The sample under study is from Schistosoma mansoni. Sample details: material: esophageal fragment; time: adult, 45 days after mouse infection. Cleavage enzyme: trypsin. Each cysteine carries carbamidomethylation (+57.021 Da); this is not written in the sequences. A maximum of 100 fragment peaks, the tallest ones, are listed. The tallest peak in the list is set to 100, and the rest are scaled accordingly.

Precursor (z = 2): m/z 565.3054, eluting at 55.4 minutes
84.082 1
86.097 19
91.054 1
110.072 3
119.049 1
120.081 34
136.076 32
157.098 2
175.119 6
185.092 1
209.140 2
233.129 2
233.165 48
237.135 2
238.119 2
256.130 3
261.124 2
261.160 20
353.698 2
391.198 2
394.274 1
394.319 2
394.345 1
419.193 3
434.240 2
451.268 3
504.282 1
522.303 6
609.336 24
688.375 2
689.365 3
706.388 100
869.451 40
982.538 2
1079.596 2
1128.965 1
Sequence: FLYPSAYLR
Posterior probability: 99%
Lower-ranked matches: none in contention
Mods: none
Precursor error: -0.5 ppm
Backbone bonds with an ion: 7 of 8
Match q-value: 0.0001
From protein: Uncharacterized protein (G4LUL7)
Residues: 55-63
Taxon: Schistosoma mansoni
Neutral mass: 1128.596 Da
Order taken from the database: Y7-L8
Peak annotations: 706.39 (y(6)); 233.17 (a(2)); 869.45 (y(7)); 120.08 (F immonium); 136.08 (Y immonium); 609.34 (y(5)); 261.16 (b(2)); 86.10 (L/I immonium); 522.30 (y(4)); 175.12 (y(1)); 419.19 (internal YPSA); 451.27 (y(3)); 689.37 (y(6)-NH3); 256.13 (internal PSA); 238.12 (internal PSA-H2O); 688.38 (y(6)-H2O); 353.70 (y(6)^2); 982.54 (y(8)); 233.13 (internal YP-CO); 157.10 (internal PS-CO); 434.24 (y(3)-NH3); 261.12 (internal YP); 185.09 (internal PS)